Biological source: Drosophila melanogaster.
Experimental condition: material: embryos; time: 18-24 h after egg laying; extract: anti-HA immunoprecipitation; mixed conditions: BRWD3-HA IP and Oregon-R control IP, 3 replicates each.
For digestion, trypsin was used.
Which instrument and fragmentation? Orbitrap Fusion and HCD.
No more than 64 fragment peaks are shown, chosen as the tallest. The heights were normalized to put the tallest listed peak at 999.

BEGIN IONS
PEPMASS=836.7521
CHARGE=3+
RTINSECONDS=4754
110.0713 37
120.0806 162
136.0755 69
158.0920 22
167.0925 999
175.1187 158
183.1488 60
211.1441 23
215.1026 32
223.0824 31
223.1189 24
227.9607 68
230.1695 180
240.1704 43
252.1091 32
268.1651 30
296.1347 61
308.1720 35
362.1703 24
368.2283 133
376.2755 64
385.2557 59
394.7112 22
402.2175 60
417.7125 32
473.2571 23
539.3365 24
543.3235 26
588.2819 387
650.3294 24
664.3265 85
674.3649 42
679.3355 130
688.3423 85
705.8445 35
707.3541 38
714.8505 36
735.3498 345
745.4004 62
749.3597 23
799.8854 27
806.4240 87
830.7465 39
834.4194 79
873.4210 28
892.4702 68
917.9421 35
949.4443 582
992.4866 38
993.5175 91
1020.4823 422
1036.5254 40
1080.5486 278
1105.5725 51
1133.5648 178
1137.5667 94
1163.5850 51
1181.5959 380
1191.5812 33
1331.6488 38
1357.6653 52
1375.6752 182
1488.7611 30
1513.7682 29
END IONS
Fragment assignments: 175.1187 y1 +R; 385.2557 y3 +PI; 543.3235 y5 +GT; 674.3649 y6 +M; 745.4004 y7 +A; 892.4702 y8 +F; 993.5175 y9 +T; 1080.5486 y10 +S; 1181.5959 y11 +T; 1375.6752 y12 +H[Carbamidomethyl]; 688.3423 y12++; 1488.7611 y13 +I; 402.2175 b2 +[TMT6plex]-GD; 473.2571 b3 +A; 588.2819 b4 +D; 735.3498 b5 +F; 834.4194 b6 +V; 949.4443 b7 +D; 1020.4823 b8 +A; 1133.5648 b9 +I; 664.3265 b10++ +H[Carbamidomethyl]; 714.8505 b11++ +T; 917.9421 b15++; 158.0920 y1-NH3; 368.2283 y3-NH3; 1163.5850 y11-H2O; 1357.6653 y12-H2O; 679.3355 y12-H2O++; 705.8445 b11-H2O++; 749.3597 b12-H2O++; 799.8854 b13-H2O++; 873.4210 b14-H2O++; 707.3541 a5; 806.4240 a6; 992.4866 a8; 1105.5725 a9; 830.7465 precursor-H2O+++; 183.1488 int(PI-CO); 211.1441 int(PI); 215.1026 int(VD); 296.1347 int(H[Carbamidomethyl]T); 308.1720 int(IH[Carbamidomethyl]); 362.1703 int(DFV); 110.0713 imm H; 120.0806 imm F; 230.1695 whole tag
Proposed sequence: [TMT6plex]-GDADFVDAIH[Carbamidomethyl]TSTFAMGTPIR (very likely, 90%)
Formula: C107[13C]4H171N28[15N]O35S | Calculated mass: 2507.2318 Da | Backbone bonds with an ion: 17 of 20 | Order taken from the database: G1-D2, G17-T18, P19-I20